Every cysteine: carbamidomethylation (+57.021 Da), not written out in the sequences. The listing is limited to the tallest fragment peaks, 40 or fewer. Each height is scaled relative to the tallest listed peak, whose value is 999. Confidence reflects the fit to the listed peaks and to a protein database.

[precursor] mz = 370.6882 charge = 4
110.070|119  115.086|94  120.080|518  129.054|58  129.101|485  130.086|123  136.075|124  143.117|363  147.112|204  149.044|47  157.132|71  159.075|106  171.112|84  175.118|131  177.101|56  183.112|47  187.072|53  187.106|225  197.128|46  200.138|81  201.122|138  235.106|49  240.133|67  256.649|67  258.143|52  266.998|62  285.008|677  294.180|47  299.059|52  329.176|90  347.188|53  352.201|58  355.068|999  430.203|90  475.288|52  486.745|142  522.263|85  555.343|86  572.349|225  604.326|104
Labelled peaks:
y1 +K	147.11
y3 +AE	347.19
y4 +K	475.29
y5 +E	604.33
y6++ +V	352.20
b2 +AK	200.14
y1-H2O	129.10
y1-NH3	130.09
y2-H2O	258.14
y3-H2O	329.18
b2-NH3	183.11
F immonium	120.08
Interpretation: AKDFEDAVEKAEK (99%)
Molecular formula: C64H102N16O24 | Theoretical neutral mass: 1478.7253 Da | Precursor error: -1.1 ppm | Share of listed intensity explained: 30% | Bond coverage: 6 of 12 | Precursor neutral mass: 1478.724 Da

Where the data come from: Conditions of this sample: organism: human gut metagenome; material: feces (ex vivo cultured gut microbiota). Proteolysis was carried out with trypsin. Instrument used: Orbitrap Exploris 480. Fragmentation used: HCD.